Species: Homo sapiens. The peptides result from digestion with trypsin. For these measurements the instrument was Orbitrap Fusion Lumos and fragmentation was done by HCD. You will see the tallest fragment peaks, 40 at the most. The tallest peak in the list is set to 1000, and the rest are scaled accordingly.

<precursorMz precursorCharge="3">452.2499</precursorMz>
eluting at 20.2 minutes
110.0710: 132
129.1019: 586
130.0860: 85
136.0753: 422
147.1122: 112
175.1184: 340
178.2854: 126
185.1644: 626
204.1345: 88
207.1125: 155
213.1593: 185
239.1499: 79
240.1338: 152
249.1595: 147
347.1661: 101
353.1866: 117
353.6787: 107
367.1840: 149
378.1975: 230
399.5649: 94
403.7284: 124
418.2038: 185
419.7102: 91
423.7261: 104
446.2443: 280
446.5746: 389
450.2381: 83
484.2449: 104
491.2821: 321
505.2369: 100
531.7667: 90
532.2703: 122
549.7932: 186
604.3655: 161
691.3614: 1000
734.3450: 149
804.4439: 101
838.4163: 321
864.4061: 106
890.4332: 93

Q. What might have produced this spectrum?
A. QKIEDHLLSSGK (prob. 99%)

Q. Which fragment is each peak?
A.
* 110.0710 = immonium H
* 129.1019 = y1-H2O
* 130.0860 = y1-NH3
* 147.1122 = y1
* 204.1345 = y2
* 239.1499 = b2-H2O
* 240.1338 = b2-NH3
* 367.1840 = b6-H2O^2
* 378.1975 = y4
* 423.7261 = b7-H2O^2
* 446.2443 = precursor-H2O^3
* 446.5746 = precursor-NH3^3
* 484.2449 = y9-H2O^2
* 491.2821 = y5
* 549.7932 = y10^2
* 604.3655 = y6
* 734.3450 = b6-NH3